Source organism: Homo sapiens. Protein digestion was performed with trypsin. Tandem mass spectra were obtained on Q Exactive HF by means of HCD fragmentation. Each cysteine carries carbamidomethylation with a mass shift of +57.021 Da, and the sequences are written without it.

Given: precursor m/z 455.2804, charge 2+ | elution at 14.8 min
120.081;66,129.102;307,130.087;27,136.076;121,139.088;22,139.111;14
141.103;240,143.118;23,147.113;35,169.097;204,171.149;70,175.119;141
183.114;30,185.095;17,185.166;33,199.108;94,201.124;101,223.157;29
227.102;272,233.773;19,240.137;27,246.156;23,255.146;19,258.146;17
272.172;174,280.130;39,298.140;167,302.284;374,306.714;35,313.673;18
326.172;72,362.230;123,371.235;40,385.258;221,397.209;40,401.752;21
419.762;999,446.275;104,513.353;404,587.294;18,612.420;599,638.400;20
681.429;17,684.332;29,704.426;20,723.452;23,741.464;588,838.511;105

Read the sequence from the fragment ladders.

A precursor at m/z 455.2804 with charge 2+ means a neutral mass of 908.546 Da.

y series | from C-terminus | start H2O + H+ (19.018):
y1 175.119: +156.101 = R
y2 272.172: +97.053 = P
y3 385.258: +113.086 = L/I
y4 513.353: +128.095 = K
y5 612.420: +99.067 = V
y6 741.464: +129.044 = E
y7 838.511: +97.047 = P
What remains between the final y ion and the whole peptide (MH+)? 71.04 = A

b ladder (N-terminus first), start = proton (1.007):
b2 169.097: +168.090 = a gap (could be A + P, in either order)
b3 298.140: +129.043 = E
b4 397.209: +99.069 = V

The match is the peptide APEVKLPR. Its calculated mass is 908.544 Da. Note that the steps do not separate L from I.

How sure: confident
Assigned peaks:
y7++ 419.762
y5 612.420
y6 741.464
y4 513.353
internal-PE 227.102
a2 141.103
y3 385.258
b2 169.097
y2 272.172
b3 298.140
y1 175.119
y6-H2O++ 362.230
y7 838.511
prec-H2O++ 446.275
internal-PE-CO 199.108
internal-PEV 326.172
y6++ 371.235
b4 397.209
b3-H2O 280.130
y5++ 306.714
y6-H2O 723.452
y2-NH3 255.146